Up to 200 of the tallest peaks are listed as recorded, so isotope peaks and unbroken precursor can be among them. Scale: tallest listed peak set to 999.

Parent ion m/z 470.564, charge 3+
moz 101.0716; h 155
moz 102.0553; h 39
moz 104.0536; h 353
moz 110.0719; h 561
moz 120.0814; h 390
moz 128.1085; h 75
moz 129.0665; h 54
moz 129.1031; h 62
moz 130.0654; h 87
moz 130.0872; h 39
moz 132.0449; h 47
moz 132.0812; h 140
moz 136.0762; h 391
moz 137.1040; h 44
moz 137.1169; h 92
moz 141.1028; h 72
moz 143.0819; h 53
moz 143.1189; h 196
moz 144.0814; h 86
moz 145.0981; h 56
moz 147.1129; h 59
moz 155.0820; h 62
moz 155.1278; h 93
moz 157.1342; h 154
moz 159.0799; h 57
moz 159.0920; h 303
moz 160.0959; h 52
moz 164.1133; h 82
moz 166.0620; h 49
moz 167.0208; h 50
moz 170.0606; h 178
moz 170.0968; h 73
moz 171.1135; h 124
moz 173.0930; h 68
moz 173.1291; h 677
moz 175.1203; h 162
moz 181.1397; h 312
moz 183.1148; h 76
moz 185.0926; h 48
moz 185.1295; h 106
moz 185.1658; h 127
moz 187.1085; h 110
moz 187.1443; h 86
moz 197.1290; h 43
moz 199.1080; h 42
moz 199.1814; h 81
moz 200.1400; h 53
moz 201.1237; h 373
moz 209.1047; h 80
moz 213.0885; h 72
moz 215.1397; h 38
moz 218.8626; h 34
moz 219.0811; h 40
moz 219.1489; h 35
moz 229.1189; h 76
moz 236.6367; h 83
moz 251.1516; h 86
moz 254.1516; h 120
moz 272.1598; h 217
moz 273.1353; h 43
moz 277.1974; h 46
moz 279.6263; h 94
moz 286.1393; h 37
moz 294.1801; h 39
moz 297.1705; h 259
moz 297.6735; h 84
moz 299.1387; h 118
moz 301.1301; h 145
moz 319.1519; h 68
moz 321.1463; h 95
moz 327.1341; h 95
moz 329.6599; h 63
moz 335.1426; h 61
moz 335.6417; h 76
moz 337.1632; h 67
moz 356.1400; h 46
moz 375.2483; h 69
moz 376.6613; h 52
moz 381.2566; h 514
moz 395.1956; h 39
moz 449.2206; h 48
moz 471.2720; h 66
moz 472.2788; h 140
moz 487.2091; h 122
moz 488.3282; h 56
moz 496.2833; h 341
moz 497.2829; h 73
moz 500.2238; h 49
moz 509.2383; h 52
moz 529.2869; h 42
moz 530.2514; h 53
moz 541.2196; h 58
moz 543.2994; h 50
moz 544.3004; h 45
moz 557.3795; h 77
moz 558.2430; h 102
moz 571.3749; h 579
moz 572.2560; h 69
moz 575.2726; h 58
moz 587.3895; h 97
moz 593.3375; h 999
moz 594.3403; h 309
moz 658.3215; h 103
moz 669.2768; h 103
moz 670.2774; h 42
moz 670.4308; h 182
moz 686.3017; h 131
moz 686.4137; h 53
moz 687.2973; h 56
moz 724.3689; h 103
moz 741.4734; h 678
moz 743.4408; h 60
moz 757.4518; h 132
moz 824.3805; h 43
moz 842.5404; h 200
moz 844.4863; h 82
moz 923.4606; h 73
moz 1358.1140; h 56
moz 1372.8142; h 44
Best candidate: WYHAQMPDSLR[+6.0201] (99%)
Elemental formula: C57[13C]6H90N18O17S; Intensity explained: 38%; Protein's organism: Homo sapiens; Measured neutral mass: 1408.670 Da
Identified fragments: imm Q at 101.0716, imm M at 104.0536, imm H at 110.0719, imm Y at 136.0762, imm W at 159.0920, imm W M+1 at 160.0959, y1-NH3 at 164.1133, y1 at 181.1397, y2-NH3 at 277.1974, b4(2+) at 279.6263, y5(2+) at 297.1705, y5(2+) M+1 at 297.6735, b5-NH3(2+) at 335.1426, internal HAQ at 337.1632, y3 at 381.2566, b3 at 487.2091, y4 at 496.2833, y4 M+1 at 497.2829, internal YHAQ at 500.2238, a4 at 530.2514, b4 at 558.2430, y5 at 593.3375, y5 M+1 at 594.3403, b5-NH3 at 669.2768, b5-NH3 M+1 at 670.2774, b5 at 686.3017, y6 at 724.3689, y8 at 923.4606

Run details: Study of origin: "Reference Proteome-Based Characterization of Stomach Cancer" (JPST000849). The biological source of the sample is Homo sapiens. Sample conditions: strain: SNU-16; material: cells; health: stomach cancer; fraction: fraction 6. Digestion was done with trypsin. Precursors were fragmented using HCD; instrument: Q Exactive.